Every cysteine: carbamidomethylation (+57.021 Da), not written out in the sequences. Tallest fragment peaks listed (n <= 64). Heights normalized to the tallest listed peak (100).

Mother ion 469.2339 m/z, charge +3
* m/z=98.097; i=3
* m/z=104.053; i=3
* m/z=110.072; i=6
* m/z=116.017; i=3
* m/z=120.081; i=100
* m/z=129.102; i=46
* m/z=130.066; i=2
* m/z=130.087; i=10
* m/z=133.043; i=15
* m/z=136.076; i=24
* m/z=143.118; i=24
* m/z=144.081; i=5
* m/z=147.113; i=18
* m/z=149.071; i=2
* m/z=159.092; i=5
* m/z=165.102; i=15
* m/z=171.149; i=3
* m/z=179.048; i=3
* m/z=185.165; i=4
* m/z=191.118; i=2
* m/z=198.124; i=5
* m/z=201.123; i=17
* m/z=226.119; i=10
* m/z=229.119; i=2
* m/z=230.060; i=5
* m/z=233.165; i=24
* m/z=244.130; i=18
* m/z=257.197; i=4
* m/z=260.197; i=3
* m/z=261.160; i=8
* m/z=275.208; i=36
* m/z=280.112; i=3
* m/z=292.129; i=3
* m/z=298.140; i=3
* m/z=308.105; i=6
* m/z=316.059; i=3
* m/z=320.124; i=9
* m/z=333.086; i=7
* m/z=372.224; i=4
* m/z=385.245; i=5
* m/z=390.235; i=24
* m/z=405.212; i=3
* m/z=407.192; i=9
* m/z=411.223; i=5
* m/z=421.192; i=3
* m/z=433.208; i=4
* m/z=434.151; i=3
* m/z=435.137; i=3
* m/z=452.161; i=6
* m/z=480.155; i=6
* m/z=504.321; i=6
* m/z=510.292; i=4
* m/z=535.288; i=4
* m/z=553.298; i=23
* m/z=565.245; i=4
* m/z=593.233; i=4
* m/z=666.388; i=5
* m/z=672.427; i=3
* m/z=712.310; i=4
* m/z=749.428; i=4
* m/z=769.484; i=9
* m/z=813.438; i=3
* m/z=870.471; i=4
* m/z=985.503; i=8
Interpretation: IFCN[+0.9840]GFIYDKK [0.99]
Chemical formula: C66H96N14O18S
Theoretical neutral mass: 1404.6748 Da
Precursor mass error: +3.6 ppm
Share of listed intensity explained: 70%
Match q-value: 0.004
Observed mass: 1404.680 Da
Residues the ladder does not order: I1-F2
What each peak is:
* m/z=98.097; i=3; ann=?
* m/z=104.053; i=3; ann=?
* m/z=110.072; i=6; ann=?
* m/z=116.017; i=3; ann=?
* m/z=120.081; i=100; ann=imm. F
* m/z=129.102; i=46; ann=y1-H2O+
* m/z=130.066; i=2; ann=?
* m/z=130.087; i=10; ann=y1-NH3+
* m/z=133.043; i=15; ann=imm. C(cam)
* m/z=136.076; i=24; ann=imm. Y
* m/z=143.118; i=24; ann=?
* m/z=144.081; i=5; ann=?
* m/z=147.113; i=18; ann=y1+
* m/z=149.071; i=2; ann=?
* m/z=159.092; i=5; ann=?
* m/z=165.102; i=15; ann=?
* m/z=171.149; i=3; ann=?
* m/z=179.048; i=3; ann=?
* m/z=185.165; i=4; ann=?
* m/z=191.118; i=2; ann=?
* m/z=198.124; i=5; ann=?
* m/z=201.123; i=17; ann=?
* m/z=226.119; i=10; ann=?
* m/z=229.119; i=2; ann=?
* m/z=230.060; i=5; ann=?
* m/z=233.165; i=24; ann=a2+
* m/z=244.130; i=18; ann=internal DK
* m/z=257.197; i=4; ann=y2-H2O+
* m/z=260.197; i=3; ann=?
* m/z=261.160; i=8; ann=b2+
* m/z=275.208; i=36; ann=y2+
* m/z=280.112; i=3; ann=internal FC-CO
* m/z=292.129; i=3; ann=?
* m/z=298.140; i=3; ann=?
* m/z=308.105; i=6; ann=internal FC
* m/z=316.059; i=3; ann=?
* m/z=320.124; i=9; ann=internal N[+0.9840]GF
* m/z=333.086; i=7; ann=internal CN[+0.9840]G
* m/z=372.224; i=4; ann=y3-H2O+
* m/z=385.245; i=5; ann=?
* m/z=390.235; i=24; ann=y3+
* m/z=405.212; i=3; ann=?
* m/z=407.192; i=9; ann=internal YDK
* m/z=411.223; i=5; ann=?
* m/z=421.192; i=3; ann=b3+
* m/z=433.208; i=4; ann=internal N[+0.9840]GFI
* m/z=434.151; i=3; ann=?
* m/z=435.137; i=3; ann=?
* m/z=452.161; i=6; ann=?
* m/z=480.155; i=6; ann=internal FCN[+0.9840]G
* m/z=504.321; i=6; ann=?
* m/z=510.292; i=4; ann=?
* m/z=535.288; i=4; ann=y4-H2O+
* m/z=553.298; i=23; ann=y4+
* m/z=565.245; i=4; ann=a5+
* m/z=593.233; i=4; ann=b5+
* m/z=666.388; i=5; ann=y5+
* m/z=672.427; i=3; ann=?
* m/z=712.310; i=4; ann=?
* m/z=749.428; i=4; ann=?
* m/z=769.484; i=9; ann=?
* m/z=813.438; i=3; ann=?
* m/z=870.471; i=4; ann=y7+
* m/z=985.503; i=8; ann=y8+

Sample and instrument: Protease used: trypsin. Analysis was carried out on Q Exactive.